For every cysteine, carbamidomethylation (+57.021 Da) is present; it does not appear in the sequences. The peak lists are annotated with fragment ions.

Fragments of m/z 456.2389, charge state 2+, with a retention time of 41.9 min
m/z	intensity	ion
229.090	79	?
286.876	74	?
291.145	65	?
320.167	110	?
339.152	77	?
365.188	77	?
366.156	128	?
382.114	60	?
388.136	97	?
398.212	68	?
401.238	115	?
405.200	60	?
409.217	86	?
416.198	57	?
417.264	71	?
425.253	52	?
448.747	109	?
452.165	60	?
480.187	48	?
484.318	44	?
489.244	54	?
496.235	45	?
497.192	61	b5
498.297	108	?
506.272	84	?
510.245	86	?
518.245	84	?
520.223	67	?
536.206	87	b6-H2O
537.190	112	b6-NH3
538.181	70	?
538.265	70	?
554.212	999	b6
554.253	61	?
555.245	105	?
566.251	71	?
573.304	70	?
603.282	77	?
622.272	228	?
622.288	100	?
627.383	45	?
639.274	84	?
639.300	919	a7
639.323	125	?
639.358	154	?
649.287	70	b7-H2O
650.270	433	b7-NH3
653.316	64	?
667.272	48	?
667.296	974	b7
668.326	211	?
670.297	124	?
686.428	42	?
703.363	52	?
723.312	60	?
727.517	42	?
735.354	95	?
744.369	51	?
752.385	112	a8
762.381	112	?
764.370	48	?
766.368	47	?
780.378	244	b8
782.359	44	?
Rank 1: HNGGMGLLL
Assignment confidence: 0.98
PTMs: none
Formula: C39H66N12O11S
Mass error: -6.8 ppm
Organism: Caulobacter vibrioides
Precursor neutral mass: 910.463 Da
Specificity: one end was not made by the enzyme
Order not fixed by the main ion series: H1-M5

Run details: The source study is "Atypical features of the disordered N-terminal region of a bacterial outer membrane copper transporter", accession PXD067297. The sample originates from Caulobacter vibrioides NA1000. Conditions of this sample: strain: NA1000; medium: PYE. Digestion: trypsin. The peptides were measured on timsTOF Pro.